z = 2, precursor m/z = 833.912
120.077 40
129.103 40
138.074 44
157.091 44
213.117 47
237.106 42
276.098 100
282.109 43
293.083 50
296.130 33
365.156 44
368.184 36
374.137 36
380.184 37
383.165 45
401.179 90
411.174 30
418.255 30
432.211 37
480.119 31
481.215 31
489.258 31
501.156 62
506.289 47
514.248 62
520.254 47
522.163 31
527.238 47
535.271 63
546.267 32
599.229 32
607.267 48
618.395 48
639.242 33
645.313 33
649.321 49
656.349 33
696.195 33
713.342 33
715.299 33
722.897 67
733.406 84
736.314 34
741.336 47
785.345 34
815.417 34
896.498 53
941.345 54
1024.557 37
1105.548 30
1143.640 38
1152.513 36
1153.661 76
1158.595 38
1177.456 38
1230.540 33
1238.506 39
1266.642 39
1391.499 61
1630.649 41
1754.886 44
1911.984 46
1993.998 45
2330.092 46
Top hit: DPSTLEQYDLSSLAK
ID confidence: 0.99
Close rivals: -
Modifications: none
Molecular formula: C72H115N17O28
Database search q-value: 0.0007
Protein's organism: Homo sapiens
Order not shown by the fragments: D1-T4, L10-S11, S12-K15
What each peak is:
m/z 129.103: y1-18
m/z 282.109: b3-18
m/z 383.165: b4-18
m/z 401.179: b4
m/z 418.255: y4
m/z 514.248: b5
m/z 618.395: y6
m/z 733.406: y7
m/z 896.498: y8
m/z 1024.557: y9
m/z 1266.642: y11

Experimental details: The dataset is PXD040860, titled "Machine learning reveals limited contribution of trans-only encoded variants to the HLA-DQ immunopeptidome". This sample is of Homo sapiens origin. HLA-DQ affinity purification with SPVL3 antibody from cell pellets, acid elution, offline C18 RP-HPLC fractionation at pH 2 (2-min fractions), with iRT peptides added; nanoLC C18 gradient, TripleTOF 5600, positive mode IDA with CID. The sample: run type: fraction series; strain: IHW09063; material: HLA-homozygous B lymphoblastoid cells; medium: RPMI with 15% fetal bovine serum and sodium pyruvate; extract: HLA-DQ-bound peptides (SPVL3 antibody affinity eluate); fraction: RP-HPLC fraction 21. The samples were not digested with a protease. Instrument for these spectra: TripleTOF 5600.